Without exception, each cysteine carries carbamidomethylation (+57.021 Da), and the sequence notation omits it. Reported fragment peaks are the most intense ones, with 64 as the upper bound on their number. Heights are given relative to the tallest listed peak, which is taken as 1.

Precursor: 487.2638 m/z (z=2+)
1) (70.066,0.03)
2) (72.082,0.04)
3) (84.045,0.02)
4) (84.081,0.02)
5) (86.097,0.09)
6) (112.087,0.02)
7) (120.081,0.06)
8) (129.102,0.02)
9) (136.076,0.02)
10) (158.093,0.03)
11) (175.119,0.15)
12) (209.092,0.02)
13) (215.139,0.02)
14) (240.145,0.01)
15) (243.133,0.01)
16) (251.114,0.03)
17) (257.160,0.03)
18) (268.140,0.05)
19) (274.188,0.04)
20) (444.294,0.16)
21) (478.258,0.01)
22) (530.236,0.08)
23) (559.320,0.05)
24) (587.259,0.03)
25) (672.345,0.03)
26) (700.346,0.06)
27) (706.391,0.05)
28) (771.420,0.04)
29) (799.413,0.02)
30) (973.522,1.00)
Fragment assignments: y1+ +R 175.119; y2+ +V 274.188; y4+ +GI 444.294; y5+ +D 559.320; y6+ +F 706.391; b2+ +[-17.0265]-QR 268.140; b4+ +FD 530.236; b5+ +G 587.259; b6+ +I 700.346; b7+ +V 799.413; y1-NH3+ 158.093; y2-NH3+ 257.160; b2-NH3+ 251.114; a1+ 84.045; a2+ 240.145; a6+ 672.345; a7+ 771.420; precursor-H2O++ 478.258; precursor+ 973.522; imm(V) 72.082; imm(L/I) 86.097; imm(R-NH3) 112.087; imm(F) 120.081
Call: [-17.0265]-QRFDGIVR - almost certain
Formula: C43H68N14O12; Theoretical neutral mass: 972.5141 Da; Explained intensity: 94%; Backbone bonds with an ion: 6 of 7; Protein: 60S ribosomal protein L11 (BJF96_g10128, A0A2J8D583); Organism: Verticillium dahliae; Neutral mass: 972.513 Da; Residues whose order the peaks leave open: Q1-R2

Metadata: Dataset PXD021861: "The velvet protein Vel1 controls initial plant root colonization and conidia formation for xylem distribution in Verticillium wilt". Taxon: Verticillium dahliae JR2. Sample conditions: strain: JR2; material: mycelium; medium: potato dextrose medium; time: 72 h growth; extract: GFP-Trap affinity pull-down. Digestion enzyme: trypsin. For these measurements the instrument was Q Exactive HF. Multiply charged fragments may be listed at their singly charged m/z, since the data were charge-deconvoluted.